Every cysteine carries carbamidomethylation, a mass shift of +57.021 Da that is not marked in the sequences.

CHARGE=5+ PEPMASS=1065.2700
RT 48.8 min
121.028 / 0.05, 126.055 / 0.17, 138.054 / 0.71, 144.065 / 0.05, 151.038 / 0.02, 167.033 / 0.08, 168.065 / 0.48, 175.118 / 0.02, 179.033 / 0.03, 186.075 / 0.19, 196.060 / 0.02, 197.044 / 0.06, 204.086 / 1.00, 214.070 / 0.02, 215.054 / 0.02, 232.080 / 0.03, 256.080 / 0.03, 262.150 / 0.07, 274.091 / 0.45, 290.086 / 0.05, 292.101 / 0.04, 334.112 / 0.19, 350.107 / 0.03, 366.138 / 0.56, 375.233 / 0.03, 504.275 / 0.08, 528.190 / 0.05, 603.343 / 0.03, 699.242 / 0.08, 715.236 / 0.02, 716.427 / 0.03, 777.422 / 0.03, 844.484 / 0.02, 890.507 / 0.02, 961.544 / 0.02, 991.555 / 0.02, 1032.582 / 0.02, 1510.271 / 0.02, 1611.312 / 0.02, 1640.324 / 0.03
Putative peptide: not identified
Precursor neutral mass: 5321.314 Da

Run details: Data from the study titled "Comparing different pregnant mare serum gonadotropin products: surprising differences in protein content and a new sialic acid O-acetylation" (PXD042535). Organism: Equus caballus. 50 µg of each product digested by modified FASP (3K MWCO filter, DTT reduction, iodoacetamide alkylation) with trypsin or GluC for 16 h, C18 ZipTip desalting; LC-MS/MS on Q Exactive. Recorded for this sample: material: pregnant mare serum gonadotropin product; product: company A. Digestion was done with trypsin. Acquisition was done on Q Exactive.